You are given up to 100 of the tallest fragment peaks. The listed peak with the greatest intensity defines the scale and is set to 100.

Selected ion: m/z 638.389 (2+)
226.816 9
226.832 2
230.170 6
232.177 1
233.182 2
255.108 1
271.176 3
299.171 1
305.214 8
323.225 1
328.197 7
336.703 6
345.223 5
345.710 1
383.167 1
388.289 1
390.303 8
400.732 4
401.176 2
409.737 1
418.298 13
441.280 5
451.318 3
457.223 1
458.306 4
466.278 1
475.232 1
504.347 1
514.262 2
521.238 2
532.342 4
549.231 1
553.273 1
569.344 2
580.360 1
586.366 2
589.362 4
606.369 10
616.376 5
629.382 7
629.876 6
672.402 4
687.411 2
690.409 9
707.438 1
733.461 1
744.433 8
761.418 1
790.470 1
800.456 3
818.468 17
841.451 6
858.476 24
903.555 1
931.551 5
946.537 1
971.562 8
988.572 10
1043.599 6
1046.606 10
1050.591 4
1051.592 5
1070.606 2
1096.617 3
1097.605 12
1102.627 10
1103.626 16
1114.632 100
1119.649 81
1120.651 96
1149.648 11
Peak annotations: y(3) +GLR at 345.223, y(4) +L at 458.306, y(5) +Q at 586.366, y(6) +T at 687.411, y(7) +G at 744.433, y(8) +N at 858.476, b(1) +(+304.21)-I at 418.298, b(2) +N at 532.342, b(3) +G at 589.362, b(4) +T at 690.409, b(5) +Q at 818.468, b(6) +L at 931.551, b(7) +G at 988.572, y(2)-NH3 at 271.176, y(3)-NH3 at 328.197, y(4)-NH3 at 441.280, y(5)-NH3 at 569.344, y(8)-NH3 at 841.451, b(4)-H2O at 672.402, b(5)-H2O at 800.456, a(1) at 390.303, a(2) at 504.347, a(5) at 790.470, a(6) at 903.555, prec-H2O²⁺ at 629.382, prec-NH3²⁺ at 629.876, int QLG at 299.171, int NGTQ at 401.176, whole tag at 305.214
Best hit: (+304.21)-INGTQLGLR, 99%
PTMs: a TMTpro tag on the N-terminus
Formula: C49[13C]7H99N15[15N]2O16
Calculated monoisotopic mass: 1274.7631 Da
Cleavages seen: 7 of 8
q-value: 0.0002
Precursor neutral mass: 1274.763 Da
Residues the ladder does not order: L8-R9

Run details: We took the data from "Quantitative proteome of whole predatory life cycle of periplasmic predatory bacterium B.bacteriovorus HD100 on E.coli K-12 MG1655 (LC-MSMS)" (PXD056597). Organism of origin: Bdellovibrio bacteriovorus HD100. Sample conditions: strain: HD100 and K-12 MG1655; material: cell pellet; genotype: wild type; medium: Ca/HEPES buffer. Peptides were generated by digestion with trypsin. The experiment used Orbitrap Fusion Lumos as its mass spectrometer.